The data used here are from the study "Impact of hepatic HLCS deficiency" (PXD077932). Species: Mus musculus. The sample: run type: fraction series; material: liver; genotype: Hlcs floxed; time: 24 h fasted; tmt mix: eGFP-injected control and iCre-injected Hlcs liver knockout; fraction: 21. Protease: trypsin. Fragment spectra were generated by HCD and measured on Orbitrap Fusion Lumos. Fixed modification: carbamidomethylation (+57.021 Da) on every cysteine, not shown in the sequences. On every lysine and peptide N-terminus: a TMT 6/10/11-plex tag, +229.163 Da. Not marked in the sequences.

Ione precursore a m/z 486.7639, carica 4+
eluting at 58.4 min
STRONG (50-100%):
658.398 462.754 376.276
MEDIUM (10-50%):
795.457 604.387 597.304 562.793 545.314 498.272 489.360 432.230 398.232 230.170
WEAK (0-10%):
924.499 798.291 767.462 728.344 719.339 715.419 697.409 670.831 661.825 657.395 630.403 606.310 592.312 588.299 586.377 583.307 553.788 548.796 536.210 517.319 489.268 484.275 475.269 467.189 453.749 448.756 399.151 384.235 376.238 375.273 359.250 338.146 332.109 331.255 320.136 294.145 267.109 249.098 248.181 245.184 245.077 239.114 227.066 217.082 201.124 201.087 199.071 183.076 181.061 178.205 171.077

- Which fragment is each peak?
  int. EA-H2O	183.08
int. ES-H2O	199.07
int. EA	201.09
int. ES	217.08
int. ED-H2O	227.07
tag ion	230.17
int. HE-CO	239.11
int. ED	245.08
y2²⁺	245.18
int. HE-H2O	249.10
int. HE	267.11
int. HEA-H2O	320.14
int. SED	332.11
int. HEA	338.15
y1-NH3	359.25
y1	376.28
b5²⁺	398.23
b2	432.23
b6-H2O²⁺	453.75
b6²⁺	462.75
int. HEAE	467.19
b7-H2O²⁺	489.27
y2	489.36
b7²⁺	498.27
a3	517.32
b3	545.31
b8-H2O²⁺	553.79
b8²⁺	562.79
y3-H2O	586.38
b9-H2O²⁺	597.30
y3	604.39
b9²⁺	606.31
a4	630.40
b4	658.40
b10-H2O²⁺	661.83
b10²⁺	670.83
y4-H2O	715.42
b11-H2O²⁺	719.34
b11²⁺	728.34
a5	767.46
b5	795.46
b6	924.50

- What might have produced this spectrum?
  SDILHEAESEDLK
P(correct): 99%
Lower-ranked matches: none found

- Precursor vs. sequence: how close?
  +0.6 ppm, based on a calculated m/z of 486.7636.

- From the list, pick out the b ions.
  b2, b3, b4, b5, b6, b7, b8, b9, b10 and b11.

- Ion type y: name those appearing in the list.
  y1, y2 and y3.

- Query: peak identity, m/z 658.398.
  The peak at m/z 658.398 is b4: the first 4 residues (SDIL), charge 1+.